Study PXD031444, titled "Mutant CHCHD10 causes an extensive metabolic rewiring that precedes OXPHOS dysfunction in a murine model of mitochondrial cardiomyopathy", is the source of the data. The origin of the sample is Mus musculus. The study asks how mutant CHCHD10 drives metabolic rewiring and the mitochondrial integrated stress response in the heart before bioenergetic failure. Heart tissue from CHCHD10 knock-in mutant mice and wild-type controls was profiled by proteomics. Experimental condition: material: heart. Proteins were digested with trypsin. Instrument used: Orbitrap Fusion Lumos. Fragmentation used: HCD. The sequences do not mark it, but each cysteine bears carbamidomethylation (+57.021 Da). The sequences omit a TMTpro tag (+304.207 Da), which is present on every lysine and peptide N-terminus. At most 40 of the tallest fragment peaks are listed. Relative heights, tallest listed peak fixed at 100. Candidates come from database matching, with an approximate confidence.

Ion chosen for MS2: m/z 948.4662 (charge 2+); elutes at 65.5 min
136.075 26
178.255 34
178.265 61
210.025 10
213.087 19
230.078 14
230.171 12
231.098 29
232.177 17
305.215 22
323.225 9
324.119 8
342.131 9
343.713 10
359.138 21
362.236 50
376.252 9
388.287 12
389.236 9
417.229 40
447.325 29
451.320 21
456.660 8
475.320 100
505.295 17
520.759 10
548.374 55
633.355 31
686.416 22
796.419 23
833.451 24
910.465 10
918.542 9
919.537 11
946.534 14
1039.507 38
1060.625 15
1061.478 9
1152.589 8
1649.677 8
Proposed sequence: GIPNM(+15.99)LLNDEETET 0.90
Mods: oxidation on M5
Formula: C73[13C]7H131N17[15N]2O31S
Precursor mass error: +1.3 ppm
Intensity explained: 36%
Backbone bonds with an ion: 5 of 13
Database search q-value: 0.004
From protein: Multifunctional methyltransferase subunit TRM112-like protein (Trmt112, Q9DCG9)
Observed mass: 1894.918 Da
Peak labels: 231.10 (y2-H2O); 305.22 (tag ion); 359.14 (int PNM(+15.99)); 362.24 (b1); 447.33 (a2); 475.32 (b2); 686.42 (b4); 833.45 (b5); 918.54 (a6); 946.53 (b6)